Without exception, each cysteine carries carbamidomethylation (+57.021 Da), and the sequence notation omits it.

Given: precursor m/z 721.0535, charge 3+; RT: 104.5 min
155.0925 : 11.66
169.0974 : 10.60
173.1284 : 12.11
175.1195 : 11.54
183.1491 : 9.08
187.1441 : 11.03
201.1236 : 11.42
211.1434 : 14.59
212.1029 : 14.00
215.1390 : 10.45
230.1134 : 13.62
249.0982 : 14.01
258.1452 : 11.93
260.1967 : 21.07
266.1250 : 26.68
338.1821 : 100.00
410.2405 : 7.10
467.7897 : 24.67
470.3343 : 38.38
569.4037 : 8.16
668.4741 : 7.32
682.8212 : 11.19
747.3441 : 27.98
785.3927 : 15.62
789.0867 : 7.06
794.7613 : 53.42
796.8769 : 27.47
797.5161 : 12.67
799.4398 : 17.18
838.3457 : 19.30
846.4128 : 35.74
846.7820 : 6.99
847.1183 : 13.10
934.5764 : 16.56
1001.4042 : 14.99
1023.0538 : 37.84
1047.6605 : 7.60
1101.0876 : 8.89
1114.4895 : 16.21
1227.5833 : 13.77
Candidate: HQQWEEYLLHEVVPLLK
Confidence: 99%
Also possible: none
Elemental formula: C102H153N25O27
Mass error: +0.9 ppm
Cleavages seen: 11 of 16
Source protein: Esterase (MXAN_7021, Q1CWT9)
Precursor neutral mass: 2160.139 Da
Residues the ladder does not order: H1-Q2, Q3-E6, L16-K17
Marked peaks:
183.1491,PL-CO internal
187.1441,y3++
211.1434,PL internal
249.0982,b2-NH3
260.1967,y2
266.1250,b2
467.7897,y8++
470.3343,y4
569.4037,y5
668.4741,y6
682.8212,b10++
747.3441,b11++
796.8769,b12++
797.5161,y7
838.3457,b6
846.4128,b13++
934.5764,y8
1001.4042,b7
1047.6605,y9
1114.4895,b8
1227.5833,b9

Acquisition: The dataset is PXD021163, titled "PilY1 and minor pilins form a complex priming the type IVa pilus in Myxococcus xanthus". The material is from Myxococcus xanthus DK 1622. Recorded for this sample: strain: DK1622 derivative. Proteins were digested with trypsin. Spectra were acquired on Q Exactive.